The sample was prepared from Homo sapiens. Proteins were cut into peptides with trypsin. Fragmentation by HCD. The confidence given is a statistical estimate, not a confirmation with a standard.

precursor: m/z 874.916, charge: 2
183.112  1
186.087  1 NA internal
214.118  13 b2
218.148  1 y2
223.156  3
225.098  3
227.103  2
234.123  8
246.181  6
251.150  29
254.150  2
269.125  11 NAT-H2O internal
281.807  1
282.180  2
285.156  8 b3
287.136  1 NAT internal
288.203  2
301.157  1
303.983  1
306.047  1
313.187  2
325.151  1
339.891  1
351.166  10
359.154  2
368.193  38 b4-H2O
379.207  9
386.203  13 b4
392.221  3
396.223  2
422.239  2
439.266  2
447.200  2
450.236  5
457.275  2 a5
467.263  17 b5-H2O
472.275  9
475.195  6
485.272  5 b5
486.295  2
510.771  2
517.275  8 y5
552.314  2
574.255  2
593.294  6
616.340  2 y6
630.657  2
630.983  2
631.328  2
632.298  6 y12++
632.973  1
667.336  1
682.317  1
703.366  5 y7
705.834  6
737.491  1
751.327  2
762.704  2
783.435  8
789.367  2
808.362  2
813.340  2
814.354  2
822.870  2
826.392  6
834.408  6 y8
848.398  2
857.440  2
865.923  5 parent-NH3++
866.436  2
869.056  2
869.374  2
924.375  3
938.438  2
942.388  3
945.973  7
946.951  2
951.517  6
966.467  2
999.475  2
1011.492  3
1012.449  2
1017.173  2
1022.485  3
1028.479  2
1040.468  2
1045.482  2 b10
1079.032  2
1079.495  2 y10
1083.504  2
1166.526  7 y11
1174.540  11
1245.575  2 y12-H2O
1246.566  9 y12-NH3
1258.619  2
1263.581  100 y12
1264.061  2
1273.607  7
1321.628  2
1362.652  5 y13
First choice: VNATVPSNMMSVNGQAK with an M+1 precursor
P(correct): 90%
Modifications: none | Formula: C71H122N22O25S2 | Share of listed intensity explained: 52% | Cleavages seen: 11 of 16 | Source protein: Golgi resident protein GCP60 (ACBD3, Q9H3P7) | Protein positions: 323-339 | Organism: Homo sapiens | Order taken from the database: V1-N2, N8-M9, N13-Q15, A16-K17